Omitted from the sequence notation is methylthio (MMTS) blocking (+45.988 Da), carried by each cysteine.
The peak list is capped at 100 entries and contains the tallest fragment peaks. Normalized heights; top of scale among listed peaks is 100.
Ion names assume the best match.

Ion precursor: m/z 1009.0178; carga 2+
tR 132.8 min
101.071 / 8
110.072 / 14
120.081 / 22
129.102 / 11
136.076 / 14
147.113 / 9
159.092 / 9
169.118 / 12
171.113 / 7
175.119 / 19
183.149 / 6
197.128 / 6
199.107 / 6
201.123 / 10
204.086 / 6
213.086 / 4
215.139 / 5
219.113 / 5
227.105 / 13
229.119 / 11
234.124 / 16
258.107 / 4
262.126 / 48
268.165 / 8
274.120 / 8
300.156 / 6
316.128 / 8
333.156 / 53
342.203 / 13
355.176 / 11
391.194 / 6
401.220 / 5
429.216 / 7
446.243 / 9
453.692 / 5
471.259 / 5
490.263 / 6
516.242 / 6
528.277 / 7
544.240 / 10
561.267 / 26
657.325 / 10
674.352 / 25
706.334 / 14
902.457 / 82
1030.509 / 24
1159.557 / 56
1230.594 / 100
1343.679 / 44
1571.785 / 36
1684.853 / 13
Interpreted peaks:
- 175.119: y1
- 391.194: y3
- 490.263: y4
- 706.334: y6
- 902.457: y8
- 1030.509: y9
- 1159.557: y10
- 1230.594: y11
- 1343.679: y12
- 1571.785: y14
- 1684.853: y15
- 333.156: b3
- 446.243: b4
- 561.267: b5
- 674.352: b6
- 316.128: b3-NH3
- 429.216: b4-NH3
- 544.240: b5-NH3
- 657.325: b6-NH3
- 234.124: a2
- 197.128: internal-PV
- 201.123: internal-ID-CO
- 219.113: internal-FA
- 229.119: internal-ID
- 258.107: internal-EQ
- 300.156: internal-AID
- 342.203: internal-IDL
- 101.071: Imm-Q
- 120.081: Imm-F
Sequence: NFAIDLIAEQPVSEVESR - 99%
PTMs: none; Calculated mass: 2016.0164 Da; Mass error: +2.3 ppm; Matched intensity: 75%; Protein: NADH:ubiquinone oxidoreductase subunit S6 (NDUFS6, E1BQN0); Protein's organism: Gallus gallus; Residues whose order the peaks leave open: N1-A3, P11-V12, S13-E14, E16-S17

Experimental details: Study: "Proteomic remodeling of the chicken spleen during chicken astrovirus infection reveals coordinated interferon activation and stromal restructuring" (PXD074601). The sample under study is from Gallus gallus. Conditions of this sample: strain: specific-pathogen-free White Leghorn; material: spleen; time: 4 days post-infection. For digestion, trypsin was used. Acquisition instrument: Q Exactive.